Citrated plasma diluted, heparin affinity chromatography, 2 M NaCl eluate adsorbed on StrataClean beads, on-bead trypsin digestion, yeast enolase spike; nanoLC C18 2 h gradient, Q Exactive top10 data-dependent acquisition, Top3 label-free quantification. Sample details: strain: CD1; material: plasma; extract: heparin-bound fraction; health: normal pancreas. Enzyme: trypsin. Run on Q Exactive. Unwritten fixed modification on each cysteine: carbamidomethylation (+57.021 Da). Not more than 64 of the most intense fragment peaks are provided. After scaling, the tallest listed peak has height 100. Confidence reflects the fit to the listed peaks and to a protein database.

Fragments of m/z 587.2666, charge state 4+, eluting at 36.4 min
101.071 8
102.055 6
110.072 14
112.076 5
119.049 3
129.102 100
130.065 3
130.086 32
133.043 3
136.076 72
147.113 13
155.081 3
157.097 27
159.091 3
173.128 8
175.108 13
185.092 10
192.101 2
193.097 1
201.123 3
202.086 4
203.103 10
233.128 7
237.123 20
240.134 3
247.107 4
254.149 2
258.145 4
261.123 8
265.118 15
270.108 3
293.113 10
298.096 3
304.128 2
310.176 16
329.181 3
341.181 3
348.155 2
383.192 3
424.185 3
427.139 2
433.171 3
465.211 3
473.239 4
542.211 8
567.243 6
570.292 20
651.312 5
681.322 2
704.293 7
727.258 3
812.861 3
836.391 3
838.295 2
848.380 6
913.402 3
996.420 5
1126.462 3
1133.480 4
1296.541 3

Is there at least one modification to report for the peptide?
Modifications to report: none.

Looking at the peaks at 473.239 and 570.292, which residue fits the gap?
For a gap of 97.053, the match is proline (P), with residue mass 97.053.

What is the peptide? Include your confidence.
1) GVTTYEASIQYHCHEPYYK: near certain, 99%

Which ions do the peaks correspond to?
immonium Q	101.071
immonium E	102.055
immonium H	110.072
a2+	129.102
y1-NH3+	130.086
immonium C(cam)	133.043
immonium Y	136.076
y1+	147.113
b2+	157.097
int(VT-CO)	173.128
int(TT-CO)	175.108
int(TT-H2O)	185.092
int(VT)	201.123
int(TT)	203.103
int(PY-CO)	233.128
y3++	237.123
b3-H2O+	240.134
int(TY-H2O)	247.107
b3+	258.145
int(PY)	261.123
int(TY)	265.118
int(YE)	293.113
int(HC)	298.096
y2+	310.176
int(SIQ)	329.181
b4-H2O+	341.181
int(PYY)	424.185
int(CHE)	427.139
y3+	473.239
y8++	567.243
y4+	570.292
y5-H2O+	681.322
y10-NH3++	704.293
y12++	812.861
y6+	836.391
y13++	848.380
y7+	996.420
y8+	1133.480
y9+	1296.541